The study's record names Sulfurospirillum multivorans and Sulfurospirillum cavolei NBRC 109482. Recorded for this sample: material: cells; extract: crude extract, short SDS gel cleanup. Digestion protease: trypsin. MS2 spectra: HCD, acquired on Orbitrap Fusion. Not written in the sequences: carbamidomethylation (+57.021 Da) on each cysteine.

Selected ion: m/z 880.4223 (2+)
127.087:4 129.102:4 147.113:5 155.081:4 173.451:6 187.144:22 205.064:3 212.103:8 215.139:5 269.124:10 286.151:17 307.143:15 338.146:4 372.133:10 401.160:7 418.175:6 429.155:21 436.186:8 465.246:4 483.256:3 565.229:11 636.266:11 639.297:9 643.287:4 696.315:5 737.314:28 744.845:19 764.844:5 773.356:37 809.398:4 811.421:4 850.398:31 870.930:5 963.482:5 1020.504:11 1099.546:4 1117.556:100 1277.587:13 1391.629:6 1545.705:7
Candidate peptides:
- TIGPNCPGIITAEECK 0.99
Calculated monoisotopic mass: 1758.8281 Da; Bonds covered: 14 of 15; From protein: Succinate--CoA ligase [ADP-forming] subunit alpha (sucD, A0AA86AN73); Protein's organism: Sulfurospirillum multivorans; Order not fixed by the main ion series: T1-I2
Assigned peaks:
127.087 4 int GP-CO
129.102 4 y1-H2O
147.113 5 y1
155.081 4 int GP
173.451 6 unassigned
187.144 22 a2
205.064 3 unassigned
212.103 8 int PN
215.139 5 b2
269.124 10 int GPN
286.151 17 unassigned
307.143 15 y2
338.146 4 unassigned
372.133 10 int PNC
401.160 7 unassigned
418.175 6 y3-H2O
429.155 21 int GPNC
436.186 8 y3
465.246 4 b5-H2O
483.256 3 b5
565.229 11 y4
636.266 11 y5
639.297 9 y11 2+
643.287 4 b6
696.315 5 y12 2+
737.314 28 y6
744.845 19 y13 2+
764.844 5 y14-NH3 2+
773.356 37 y14 2+
809.398 4 unassigned
811.421 4 unassigned
850.398 31 y7
870.930 5 unassigned
963.482 5 y8
1020.504 11 y9
1099.546 4 y10-H2O
1117.556 100 y10
1277.587 13 y11
1391.629 6 y12
1545.705 7 y14